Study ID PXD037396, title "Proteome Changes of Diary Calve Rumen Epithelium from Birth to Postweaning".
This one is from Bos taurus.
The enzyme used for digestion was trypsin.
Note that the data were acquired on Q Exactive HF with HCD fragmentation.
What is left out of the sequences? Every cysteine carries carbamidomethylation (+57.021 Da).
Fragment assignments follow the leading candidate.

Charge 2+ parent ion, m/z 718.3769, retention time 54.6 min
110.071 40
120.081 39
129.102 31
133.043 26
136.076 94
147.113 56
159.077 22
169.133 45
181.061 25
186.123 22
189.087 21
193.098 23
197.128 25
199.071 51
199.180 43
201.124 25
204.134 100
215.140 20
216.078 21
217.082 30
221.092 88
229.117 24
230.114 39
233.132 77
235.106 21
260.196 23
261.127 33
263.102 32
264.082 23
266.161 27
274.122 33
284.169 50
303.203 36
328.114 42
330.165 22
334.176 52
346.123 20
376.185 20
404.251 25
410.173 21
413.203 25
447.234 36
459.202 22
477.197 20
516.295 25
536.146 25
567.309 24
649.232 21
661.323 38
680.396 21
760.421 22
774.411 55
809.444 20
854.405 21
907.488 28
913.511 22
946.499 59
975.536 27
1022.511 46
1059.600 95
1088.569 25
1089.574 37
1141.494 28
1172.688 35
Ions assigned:
1022.51	y8
120.08	imm. F
230.11	b3
907.49	y7
516.30	y4
760.42	y6
159.08	b2
Proposed sequence: TGAALDFMLPLMR
Confidence: strong
Also possible: none found
Modifications: none
Formula: C64H106N16O17S2
Theoretical neutral mass: 1434.7363 Da
Explained intensity: 10%
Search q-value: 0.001
Protein: Collagen alpha-5(VI) chain (COL6A5, A0A3Q1LXW3)
Position in protein: 518-530
Neutral mass: 1434.739 Da
Probably mixed in: M(ox)LTDLECAINSLIDVYHK (3+, m/z 717.69): y1 147.11, b2 261.13, y2 284.17, y3 447.23, b4 477.20, y6 774.41, y9 1088.57